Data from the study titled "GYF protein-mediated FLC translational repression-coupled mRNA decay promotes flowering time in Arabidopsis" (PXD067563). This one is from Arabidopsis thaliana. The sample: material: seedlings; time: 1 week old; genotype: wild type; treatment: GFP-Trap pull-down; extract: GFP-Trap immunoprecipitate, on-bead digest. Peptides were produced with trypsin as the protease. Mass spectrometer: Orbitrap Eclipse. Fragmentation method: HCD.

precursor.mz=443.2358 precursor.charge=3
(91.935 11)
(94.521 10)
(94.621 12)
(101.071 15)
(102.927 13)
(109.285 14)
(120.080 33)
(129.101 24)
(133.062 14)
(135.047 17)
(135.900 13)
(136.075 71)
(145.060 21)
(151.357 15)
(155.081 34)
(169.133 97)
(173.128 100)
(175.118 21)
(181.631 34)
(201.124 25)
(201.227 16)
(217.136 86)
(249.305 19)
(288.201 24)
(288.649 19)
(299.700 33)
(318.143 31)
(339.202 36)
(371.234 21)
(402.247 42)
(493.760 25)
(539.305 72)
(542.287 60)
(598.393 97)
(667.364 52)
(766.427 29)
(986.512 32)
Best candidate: IMPGYVQHGGIR (very high, 99%)
Precursor mass error: -0.8 ppm
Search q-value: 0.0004
Stretches of unproven order: I1-M2, G4-Y5
Peak assignments:
ion	m/z
Imm-Q	101.071
Imm-Y	136.075
y1	175.118
a2	217.136
y2	288.201
internal PGY	318.143
y4	402.247
y9(2+)	493.760
y5	539.305
y10(2+)	542.287
y6	667.364
y7	766.427
y9	986.512